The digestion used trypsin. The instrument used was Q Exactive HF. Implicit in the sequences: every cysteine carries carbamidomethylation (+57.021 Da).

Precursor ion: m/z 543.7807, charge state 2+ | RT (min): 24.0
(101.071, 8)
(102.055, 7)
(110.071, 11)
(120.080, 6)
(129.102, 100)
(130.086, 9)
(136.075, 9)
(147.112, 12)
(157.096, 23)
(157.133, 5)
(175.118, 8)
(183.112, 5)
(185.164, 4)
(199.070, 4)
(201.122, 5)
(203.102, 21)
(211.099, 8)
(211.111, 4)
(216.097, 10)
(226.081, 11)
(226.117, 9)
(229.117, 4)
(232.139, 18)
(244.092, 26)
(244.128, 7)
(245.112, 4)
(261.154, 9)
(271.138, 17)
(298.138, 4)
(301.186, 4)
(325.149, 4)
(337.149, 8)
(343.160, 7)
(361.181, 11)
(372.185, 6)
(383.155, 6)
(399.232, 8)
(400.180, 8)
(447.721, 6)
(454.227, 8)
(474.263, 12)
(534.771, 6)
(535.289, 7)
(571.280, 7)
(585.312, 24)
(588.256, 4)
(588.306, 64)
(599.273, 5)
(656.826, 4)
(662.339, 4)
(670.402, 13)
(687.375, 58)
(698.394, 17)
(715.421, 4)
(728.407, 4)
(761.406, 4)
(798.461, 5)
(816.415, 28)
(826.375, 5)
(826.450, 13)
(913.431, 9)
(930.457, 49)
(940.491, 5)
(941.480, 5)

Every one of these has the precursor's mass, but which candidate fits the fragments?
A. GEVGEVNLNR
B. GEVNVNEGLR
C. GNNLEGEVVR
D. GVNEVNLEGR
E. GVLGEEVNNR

It's D: GVNEVNLEGR. Ion types: b and y; matched: 3 for A, 5 for B, 1 for C, 11 for D and 3 for E.

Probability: 0.99
Peak annotations: {"129.102": "a2", "588.306": "y5", "687.375": "y6", "930.457": "y8", "816.415": "y7", "244.092": "internal NE", "157.096": "b2", "232.139": "y2", "271.138": "b3", "474.263": "y4", "226.081": "internal NE-H2O", "361.181": "y3", "216.097": "internal NE-CO", "913.431": "y8-NH3", "175.118": "y1", "400.180": "b4", "102.055": "imm E", "343.160": "internal VNE", "571.280": "y5-NH3", "383.155": "b4-NH3", "534.771": "parent-H2O²⁺", "372.185": "a4", "201.122": "internal EV-CO", "229.117": "internal EV", "325.149": "internal VNE-H2O"}